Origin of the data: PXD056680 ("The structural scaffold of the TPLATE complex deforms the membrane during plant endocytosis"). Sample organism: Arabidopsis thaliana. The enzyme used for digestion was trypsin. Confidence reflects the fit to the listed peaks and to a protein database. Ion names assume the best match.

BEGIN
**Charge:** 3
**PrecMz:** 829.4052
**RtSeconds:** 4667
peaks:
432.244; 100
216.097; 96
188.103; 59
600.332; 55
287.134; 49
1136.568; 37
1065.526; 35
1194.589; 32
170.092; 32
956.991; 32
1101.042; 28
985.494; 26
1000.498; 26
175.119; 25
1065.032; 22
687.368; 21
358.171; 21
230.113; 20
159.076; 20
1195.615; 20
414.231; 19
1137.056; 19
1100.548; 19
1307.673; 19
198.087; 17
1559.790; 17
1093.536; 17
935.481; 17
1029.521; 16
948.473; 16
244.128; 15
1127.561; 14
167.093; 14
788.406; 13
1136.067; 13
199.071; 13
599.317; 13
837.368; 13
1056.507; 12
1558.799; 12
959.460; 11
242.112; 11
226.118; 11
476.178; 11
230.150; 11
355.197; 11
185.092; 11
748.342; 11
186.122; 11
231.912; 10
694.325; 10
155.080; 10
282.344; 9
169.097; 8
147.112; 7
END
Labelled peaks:
147.112: y(1)
432.244: y(4)
600.332: y(6)
687.368: y(7)
788.406: y(8)
935.481: y(9)
1093.536: y(11)
1194.589: y(12)
1307.673: y(13)
1558.799: y(15)
956.991: y(19)++
1000.498: y(20)++
1065.032: y(21)++
1100.548: y(22)++
1136.067: y(23)++
216.097: b(2)
287.134: b(3)
358.171: b(4)
230.150: y(2)-H2O
414.231: y(4)-H2O
948.473: y(19)-NH3++
1056.507: y(21)-NH3++
1127.561: y(23)-NH3++
198.087: b(2)-H2O
188.103: a(2)
159.076: int. SA
169.097: int. PA
185.092: int. SP
355.197: int. PSAV
1065.526: y(21)++ isotope
1101.042: y(22)++ isotope
1559.790: y(15) isotope
Sequences that fit: {"(+57.02)-SAAAESPSAVNHLTSAFTSPAPSTK": "75%"}
Observed mass: 2485.194 Da